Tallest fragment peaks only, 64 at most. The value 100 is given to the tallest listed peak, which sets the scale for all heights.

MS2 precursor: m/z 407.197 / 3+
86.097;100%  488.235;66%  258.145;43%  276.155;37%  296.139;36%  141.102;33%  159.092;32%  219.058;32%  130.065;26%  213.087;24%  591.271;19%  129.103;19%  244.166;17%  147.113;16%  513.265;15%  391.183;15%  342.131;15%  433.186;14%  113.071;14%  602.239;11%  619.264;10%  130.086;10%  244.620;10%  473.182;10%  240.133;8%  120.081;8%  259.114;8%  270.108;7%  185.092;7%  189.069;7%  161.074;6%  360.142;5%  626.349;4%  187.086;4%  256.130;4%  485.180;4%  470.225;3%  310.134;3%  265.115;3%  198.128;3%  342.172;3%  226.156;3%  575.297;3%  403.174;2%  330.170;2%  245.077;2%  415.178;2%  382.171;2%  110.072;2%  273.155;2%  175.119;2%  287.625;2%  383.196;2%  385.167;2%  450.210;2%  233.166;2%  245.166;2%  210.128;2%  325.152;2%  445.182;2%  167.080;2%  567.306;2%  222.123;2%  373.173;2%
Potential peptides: {"[Carbamidomethyl]-KSC[Carbamidomethyl]WIPDEK": "weak", "K[Carbamidomethyl]SC[Carbamidomethyl]WIPDEK": "very weak"}
Measured neutral mass: 1218.569 Da
Fragment annotation (top candidate): 86.097 immonium L/I, 129.103 y1-H2O, 130.086 y1-NH3, 147.113 y1, 159.092 immonium W, 185.092 int PD-CO, 187.086 y3-H2O 2+, 213.087 int PD, 244.620 y4 2+, 245.077 int DE, 256.130 b2-NH3, 258.145 y2-H2O, 273.155 b2, 276.155 y2, 310.134 b4 2+, 342.131 int PDE, 373.173 y3-H2O, 391.183 y3, 415.178 b3-H2O, 433.186 b3, 470.225 y4-H2O, 488.235 y4, 591.271 a4, 602.239 b4-NH3, 619.264 b4

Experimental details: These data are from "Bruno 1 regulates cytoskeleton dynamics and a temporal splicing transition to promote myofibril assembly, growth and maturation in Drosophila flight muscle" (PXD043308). Sample from Drosophila melanogaster. Sample details: material: flight muscle. Protease for the digest: trypsin. Instrument used: Q Exactive HF. Fragmentation used: HCD.